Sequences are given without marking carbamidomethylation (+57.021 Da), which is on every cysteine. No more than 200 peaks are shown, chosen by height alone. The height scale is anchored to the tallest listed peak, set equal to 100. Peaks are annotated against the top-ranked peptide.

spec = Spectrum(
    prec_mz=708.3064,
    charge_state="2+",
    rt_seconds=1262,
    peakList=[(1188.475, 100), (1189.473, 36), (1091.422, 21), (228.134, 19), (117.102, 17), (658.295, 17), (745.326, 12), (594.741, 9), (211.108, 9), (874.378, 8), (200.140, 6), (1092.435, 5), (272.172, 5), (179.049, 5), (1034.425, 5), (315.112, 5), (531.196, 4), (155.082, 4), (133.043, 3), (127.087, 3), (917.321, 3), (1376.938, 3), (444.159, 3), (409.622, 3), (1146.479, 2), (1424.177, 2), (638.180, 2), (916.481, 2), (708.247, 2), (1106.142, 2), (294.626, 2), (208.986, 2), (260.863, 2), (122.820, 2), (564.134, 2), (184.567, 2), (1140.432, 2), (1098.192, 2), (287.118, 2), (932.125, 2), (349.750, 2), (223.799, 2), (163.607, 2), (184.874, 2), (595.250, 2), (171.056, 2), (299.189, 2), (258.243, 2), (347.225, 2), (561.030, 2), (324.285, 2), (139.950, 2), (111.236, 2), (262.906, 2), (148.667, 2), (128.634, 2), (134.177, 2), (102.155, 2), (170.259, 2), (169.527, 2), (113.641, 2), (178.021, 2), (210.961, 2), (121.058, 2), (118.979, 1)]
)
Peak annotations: 272.172: y2, 658.295: y5, 745.326: y6, 874.378: y7, 1091.422: y9, 1188.475: y10, 594.741: y10^2+, 228.134: b2, 211.108: b2-NH3, 200.140: a2, 127.087: internal PG-CO, 155.082: internal PG, 315.112: internal PGC, 133.043: immonium C(cam), 1092.435: y9 isotope, 1189.473: y10 isotope
Likeliest peptide: VQPGCESPCEPR 99%
PTMs: only the fixed ones; Calculated monoisotopic mass: 1414.5969 Da; Protein match: Keratin-associated protein 3-1 (KRTAP3-1, Q9BYR8); Observed mass: 1414.598 Da

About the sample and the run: This sample is of Homo sapiens origin. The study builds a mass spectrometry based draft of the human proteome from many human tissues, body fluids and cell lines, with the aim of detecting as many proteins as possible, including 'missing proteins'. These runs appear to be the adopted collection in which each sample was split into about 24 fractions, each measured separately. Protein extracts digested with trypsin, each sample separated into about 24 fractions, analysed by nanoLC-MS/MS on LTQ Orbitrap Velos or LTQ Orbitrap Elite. Fragmentation: HCD.